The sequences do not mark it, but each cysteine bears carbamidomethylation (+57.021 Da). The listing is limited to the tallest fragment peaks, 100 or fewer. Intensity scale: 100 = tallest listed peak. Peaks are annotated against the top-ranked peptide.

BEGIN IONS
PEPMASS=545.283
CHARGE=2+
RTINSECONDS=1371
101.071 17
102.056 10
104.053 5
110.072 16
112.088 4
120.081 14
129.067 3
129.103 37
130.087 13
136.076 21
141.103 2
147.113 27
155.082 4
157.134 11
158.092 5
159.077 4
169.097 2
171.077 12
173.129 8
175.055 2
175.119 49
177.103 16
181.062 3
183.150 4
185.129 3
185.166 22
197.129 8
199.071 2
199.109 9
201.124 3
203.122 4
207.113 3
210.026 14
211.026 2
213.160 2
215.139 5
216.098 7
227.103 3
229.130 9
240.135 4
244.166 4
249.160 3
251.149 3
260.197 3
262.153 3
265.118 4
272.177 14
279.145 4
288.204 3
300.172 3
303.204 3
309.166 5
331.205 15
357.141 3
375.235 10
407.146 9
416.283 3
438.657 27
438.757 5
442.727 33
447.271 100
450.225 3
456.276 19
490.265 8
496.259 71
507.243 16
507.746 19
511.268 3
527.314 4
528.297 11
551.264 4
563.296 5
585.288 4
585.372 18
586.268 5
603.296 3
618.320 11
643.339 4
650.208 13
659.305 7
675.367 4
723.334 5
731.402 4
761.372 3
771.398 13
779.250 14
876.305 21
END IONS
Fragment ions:
y1 +R	175.119
y2 +S	262.153
y4 +KG	447.271
b2 +TP	199.109
b7	771.398
y1-NH3	158.092
imm. Q	101.071
imm. R-NH3	112.088
Assignment: TPTSQQKGSR - 0.35
Observed mass: 1088.551 Da

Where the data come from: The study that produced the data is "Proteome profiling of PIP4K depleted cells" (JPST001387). Sample: Homo sapiens. The sample: strain: U2OS; material: cells. The peptides come from proteins digested with trypsin. The instrument was Q Exactive.